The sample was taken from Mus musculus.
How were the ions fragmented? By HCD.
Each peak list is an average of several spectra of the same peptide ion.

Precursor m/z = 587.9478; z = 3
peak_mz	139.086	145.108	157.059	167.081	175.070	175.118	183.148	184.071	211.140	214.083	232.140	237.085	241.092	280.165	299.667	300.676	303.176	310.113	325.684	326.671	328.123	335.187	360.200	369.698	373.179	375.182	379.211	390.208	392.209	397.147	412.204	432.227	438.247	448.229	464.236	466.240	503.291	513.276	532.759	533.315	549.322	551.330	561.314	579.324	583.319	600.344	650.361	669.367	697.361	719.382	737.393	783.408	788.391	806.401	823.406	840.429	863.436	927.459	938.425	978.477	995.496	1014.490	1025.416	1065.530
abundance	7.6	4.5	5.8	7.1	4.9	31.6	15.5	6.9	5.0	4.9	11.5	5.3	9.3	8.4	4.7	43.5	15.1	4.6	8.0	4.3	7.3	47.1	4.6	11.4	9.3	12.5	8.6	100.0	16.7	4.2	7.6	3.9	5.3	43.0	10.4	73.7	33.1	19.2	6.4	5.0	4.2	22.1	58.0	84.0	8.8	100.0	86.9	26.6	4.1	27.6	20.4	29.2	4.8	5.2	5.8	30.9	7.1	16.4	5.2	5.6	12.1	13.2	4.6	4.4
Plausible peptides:
- (itraq4)-SFSLASSGNS(ph)PISQR, 0.99
Molecular formula: C68[13C]3H117N21[15N]O28P; Calculated mass: 1760.8216 Da; Bond coverage: 12 of 14; Organism: Mus musculus
Labelled peaks:
intact tag 145.108
int SS-H2O 157.059
int SS 175.070
y1 175.118
int PI-CO 183.148
int PI 211.140
b1 232.140
y5 2+ 300.676
y2 303.176
y6-H3PO4 2+ 335.187
y3-NH3 373.179
b2 379.211
y3 390.208
y7-H3PO4 2+ 392.209
a3 438.247
b3-H2O 448.229
y9-H3PO4 2+ 464.236
b3 466.240
y4 503.291
a4 551.330
b4-H2O 561.314
b4 579.324
y5-NH3 583.319
y5 600.344
b5 650.361
y6-H3PO4 669.367
b6-H2O 719.382
b6 737.393
y7-H3PO4 783.408
y8-H3PO4 840.429
b8-H2O 863.436
y9-H3PO4 927.459
b9 995.496
y10-H3PO4 1014.490